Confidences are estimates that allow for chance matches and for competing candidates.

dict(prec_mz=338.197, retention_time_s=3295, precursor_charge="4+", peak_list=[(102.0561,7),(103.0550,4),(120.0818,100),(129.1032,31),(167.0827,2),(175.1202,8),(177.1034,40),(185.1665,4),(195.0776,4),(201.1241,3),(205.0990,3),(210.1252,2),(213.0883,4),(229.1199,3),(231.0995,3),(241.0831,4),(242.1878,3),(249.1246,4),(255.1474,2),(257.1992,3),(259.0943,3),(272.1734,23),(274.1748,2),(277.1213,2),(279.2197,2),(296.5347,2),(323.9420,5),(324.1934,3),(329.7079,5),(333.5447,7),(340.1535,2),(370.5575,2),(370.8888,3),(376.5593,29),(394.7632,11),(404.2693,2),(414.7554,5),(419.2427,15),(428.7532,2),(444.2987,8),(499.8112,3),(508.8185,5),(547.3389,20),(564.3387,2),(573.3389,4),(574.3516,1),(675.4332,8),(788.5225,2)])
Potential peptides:
#1 GFEEVIKKFPR (prob. 0.99)
PTMs: none; Monoisotopic mass: 1348.7503 Da; Backbone bonds with an ion: 10 of 10; From protein: Mitochondrial import receptor subunit TOM70 (TOMM70, O94826); Position in protein: 464-474; Observed mass: 1348.759 Da; Residues the ladder does not order: none
Fragment assignments:
ion	m/z
imm. E	102.0561
imm. F	120.0818
y1+	175.1202
a2+	177.1034
internal EV-CO	201.1241
b2+	205.0990
y3++	210.1252
internal EV	229.1199
internal EE-CO	231.0995
internal EE-H2O	241.0831
internal IK	242.1878
internal FE-CO	249.1246
y2-NH3+	255.1474
internal KK	257.1992
internal EE	259.0943
y2+	272.1734
y4++	274.1748
internal FE	277.1213
y7+++	296.5347
y10++++	323.9420
y10++++ M+1	324.1934
y5-NH3++	329.7079
y6++	394.7632
internal KKF	404.2693
y3+	419.2427
y7++	444.2987
y8-H2O++	499.8112
y8++	508.8185
y4+	547.3389
y9-H2O++	564.3387
y9++	573.3389
y5+	675.4332
y6+	788.5225

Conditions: Sampled organism(s): Homo sapiens. Experimental condition: extract: whole proteome; method: triplex SILAC (light/medium/heavy), basic reversed-phase fractionation, Q Exactive; silac mix: light DMSO, medium lenalidomide 1 uM, heavy lenalidomide 10 uM; fraction: 20. Digested with trypsin. Precursor fragmentation: HCD.